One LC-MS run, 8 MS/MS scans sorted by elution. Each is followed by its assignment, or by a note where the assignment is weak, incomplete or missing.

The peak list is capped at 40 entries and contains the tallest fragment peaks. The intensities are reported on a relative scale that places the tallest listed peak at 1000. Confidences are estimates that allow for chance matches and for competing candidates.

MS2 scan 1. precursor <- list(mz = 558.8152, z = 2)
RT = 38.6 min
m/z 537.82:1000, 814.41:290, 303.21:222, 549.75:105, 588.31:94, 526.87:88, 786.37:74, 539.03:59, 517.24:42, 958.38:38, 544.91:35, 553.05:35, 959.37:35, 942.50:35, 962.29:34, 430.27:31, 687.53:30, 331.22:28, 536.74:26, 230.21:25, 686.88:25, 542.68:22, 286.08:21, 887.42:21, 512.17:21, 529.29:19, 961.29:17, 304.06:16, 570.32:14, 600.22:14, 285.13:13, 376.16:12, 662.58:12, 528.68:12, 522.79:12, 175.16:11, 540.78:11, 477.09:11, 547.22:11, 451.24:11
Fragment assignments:
- y2-NH3, 286.08
- a1 or y2, 303.21
- b1, 331.22
- b2, 430.27
- y4-NH3, 512.17
- b3, 517.24
- precursor-H2O 2+, 549.75
- b4-H2O, 570.32
- b4, 588.31
- y7, 786.37
- b6, 814.41
- b7, 942.50
Leading candidate: [TMT6plex]-TVSAPEQR, probability 0.95
Calculated mass: 1115.6138 Da
Mass error: +1.9 ppm
Explained intensity: 37%
Species: Paratrimastix pyriformis
Precursor neutral mass: 1115.616 Da

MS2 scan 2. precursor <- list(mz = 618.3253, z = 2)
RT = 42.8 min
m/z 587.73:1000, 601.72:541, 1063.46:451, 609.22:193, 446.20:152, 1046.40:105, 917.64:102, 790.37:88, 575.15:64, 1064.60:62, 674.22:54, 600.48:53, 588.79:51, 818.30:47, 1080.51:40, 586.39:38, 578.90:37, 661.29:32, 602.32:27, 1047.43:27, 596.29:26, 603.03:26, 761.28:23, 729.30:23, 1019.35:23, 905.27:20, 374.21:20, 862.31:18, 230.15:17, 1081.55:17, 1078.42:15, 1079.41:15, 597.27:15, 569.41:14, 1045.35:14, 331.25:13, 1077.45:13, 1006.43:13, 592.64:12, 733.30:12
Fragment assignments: none
Leading candidate: no peptide assigned
Precursor neutral mass: 1234.636 Da

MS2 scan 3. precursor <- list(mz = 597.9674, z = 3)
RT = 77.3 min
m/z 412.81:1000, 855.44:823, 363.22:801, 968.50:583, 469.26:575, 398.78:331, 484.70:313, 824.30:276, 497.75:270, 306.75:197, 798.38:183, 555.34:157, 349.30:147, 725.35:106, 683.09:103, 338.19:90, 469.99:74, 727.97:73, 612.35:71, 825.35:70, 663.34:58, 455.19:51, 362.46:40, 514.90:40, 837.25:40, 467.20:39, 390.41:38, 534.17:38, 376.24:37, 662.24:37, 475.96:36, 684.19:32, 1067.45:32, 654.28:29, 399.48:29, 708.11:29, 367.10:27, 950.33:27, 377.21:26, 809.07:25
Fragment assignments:
- b3 2+, 306.75
- y2, 338.19
- b4 2+, 363.22
- b1, 367.10
- b5 2+, 412.81
- y3, 467.20
- b6 2+, 469.26
- y8 2+, 484.70
- b7 2+, 497.75
- y9 2+, 534.17
- b8 2+, 555.34
- b3, 612.35
- b10 2+, 663.34
- y5, 683.09
- y5 13C, 684.19
- b4, 725.35
- b11 2+, 727.97
- y6, 798.38
- b5, 824.30
- b5 13C, 825.35
- y7, 855.44
- y8, 968.50
- y9, 1067.45
Leading candidate: [TMT6plex]-HMNLVLGDSEEYR, probability 0.99
Calculated mass: 1790.8824 Da
Mass error: -1.1 ppm
Explained intensity: 85%
Species: Paratrimastix pyriformis
Precursor neutral mass: 1790.880 Da

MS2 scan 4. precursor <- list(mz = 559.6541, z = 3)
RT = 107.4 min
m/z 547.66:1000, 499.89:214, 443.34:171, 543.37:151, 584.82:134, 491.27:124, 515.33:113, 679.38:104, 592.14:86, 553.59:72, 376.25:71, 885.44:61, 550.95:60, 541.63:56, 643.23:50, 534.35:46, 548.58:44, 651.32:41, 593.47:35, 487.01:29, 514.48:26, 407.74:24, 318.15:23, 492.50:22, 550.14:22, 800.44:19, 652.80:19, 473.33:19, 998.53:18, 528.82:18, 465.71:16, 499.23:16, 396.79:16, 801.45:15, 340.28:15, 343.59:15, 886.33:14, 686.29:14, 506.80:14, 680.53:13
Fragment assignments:
- y1, 376.25
- b5 2+, 407.74
- b6 2+, 443.34
- y2, 491.27
- b7 2+, 499.89
- b8-H2O 2+, 534.35
- b8 2+, 543.37
- precursor-H2O 3+, 553.59
- b9-H2O 2+, 584.82
- y3, 592.14
- b10 2+, 651.32
- y4, 679.38
- y4 13C, 680.53
- b6, 885.44
- b6 13C, 886.33
- b7, 998.53
Leading candidate: [TMT6plex]-VDLEQALSTDK[TMT6plex], probability 0.98
Calculated mass: 1675.9398 Da
Mass error: +0.4 ppm
Explained intensity: 45%
Species: Paratrimastix pyriformis
Precursor neutral mass: 1675.940 Da

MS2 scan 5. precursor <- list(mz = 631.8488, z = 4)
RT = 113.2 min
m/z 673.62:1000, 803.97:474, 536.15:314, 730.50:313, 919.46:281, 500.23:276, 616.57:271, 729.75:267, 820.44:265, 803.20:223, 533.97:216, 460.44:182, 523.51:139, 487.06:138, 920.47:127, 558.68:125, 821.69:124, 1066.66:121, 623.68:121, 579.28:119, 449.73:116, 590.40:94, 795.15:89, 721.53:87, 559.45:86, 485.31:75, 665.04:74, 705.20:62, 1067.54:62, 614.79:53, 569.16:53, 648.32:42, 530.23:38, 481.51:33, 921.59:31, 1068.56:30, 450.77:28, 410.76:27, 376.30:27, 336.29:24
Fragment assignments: none
Leading candidate: not identified
Precursor neutral mass: 2523.366 Da

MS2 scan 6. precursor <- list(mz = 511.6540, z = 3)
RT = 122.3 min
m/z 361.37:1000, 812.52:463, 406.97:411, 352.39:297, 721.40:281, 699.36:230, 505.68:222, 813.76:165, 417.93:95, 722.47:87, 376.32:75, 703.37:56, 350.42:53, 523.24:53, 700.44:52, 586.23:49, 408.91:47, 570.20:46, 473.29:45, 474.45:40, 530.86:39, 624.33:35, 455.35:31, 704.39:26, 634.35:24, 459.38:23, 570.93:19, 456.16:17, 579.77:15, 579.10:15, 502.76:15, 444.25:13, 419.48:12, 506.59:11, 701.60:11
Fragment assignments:
- y1, 376.32
- precursor-H2O 3+, 505.68
- y3, 586.23
Leading candidate: [TMT6plex]-GVSFEVVLPK[TMT6plex], probability 0.20; alternatively [TMT6plex]-ALRDFNIPK[TMT6plex] selected as M+1, probability 0.05
Precursor neutral mass: 1531.940 Da

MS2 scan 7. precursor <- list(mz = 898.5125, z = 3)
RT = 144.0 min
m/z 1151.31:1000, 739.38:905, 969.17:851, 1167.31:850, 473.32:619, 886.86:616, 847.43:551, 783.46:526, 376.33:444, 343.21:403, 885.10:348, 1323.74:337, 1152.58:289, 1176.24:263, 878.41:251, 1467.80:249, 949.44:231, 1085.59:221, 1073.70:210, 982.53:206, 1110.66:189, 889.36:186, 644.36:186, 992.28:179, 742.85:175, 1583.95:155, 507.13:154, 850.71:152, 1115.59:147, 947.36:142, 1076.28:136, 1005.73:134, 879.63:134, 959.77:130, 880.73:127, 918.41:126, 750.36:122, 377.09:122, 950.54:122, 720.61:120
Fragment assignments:
- y3 or b1, 343.21
- y7, 739.38
- b12 2+, 742.85
- b13-H2O 2+, 783.46
- b14-H2O 2+, 847.43
- b15 2+, 885.10
- b17-H2O 2+, 969.17
- y10, 982.53
- b19 2+, 1076.28
- y11, 1110.66
- b21-H2O 2+ or y23-H2O 2+, 1167.31
- y23 2+ or b21 2+, 1176.24
- b12-NH3, 1467.80
- b13, 1583.95
Leading candidate: [TMT6plex]-LSWAPTGTNLLTVQGSVPVTVPAR, probability 0.60
Precursor neutral mass: 2692.516 Da

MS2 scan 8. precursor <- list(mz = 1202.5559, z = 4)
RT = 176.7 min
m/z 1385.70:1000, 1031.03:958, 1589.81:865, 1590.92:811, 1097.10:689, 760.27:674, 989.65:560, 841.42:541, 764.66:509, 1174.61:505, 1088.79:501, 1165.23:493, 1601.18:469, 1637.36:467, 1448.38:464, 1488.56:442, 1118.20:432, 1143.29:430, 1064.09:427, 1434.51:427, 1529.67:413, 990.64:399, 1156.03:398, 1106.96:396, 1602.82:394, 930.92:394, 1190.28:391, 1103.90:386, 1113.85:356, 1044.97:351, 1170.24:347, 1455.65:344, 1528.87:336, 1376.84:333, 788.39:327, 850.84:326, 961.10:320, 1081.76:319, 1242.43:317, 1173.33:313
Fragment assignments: none
Leading candidate: none found
Precursor neutral mass: 4806.194 Da

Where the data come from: The sample under study is from Paratrimastix pyriformis. Conditions of this sample: material: cells; tmt channels: differential centrifugation subcellular fractions (LOPIT). The peptides result from digestion with trypsin. These are CID spectra acquired on Orbitrap Fusion. Expect fragment mass errors of up to 0.5 m/z.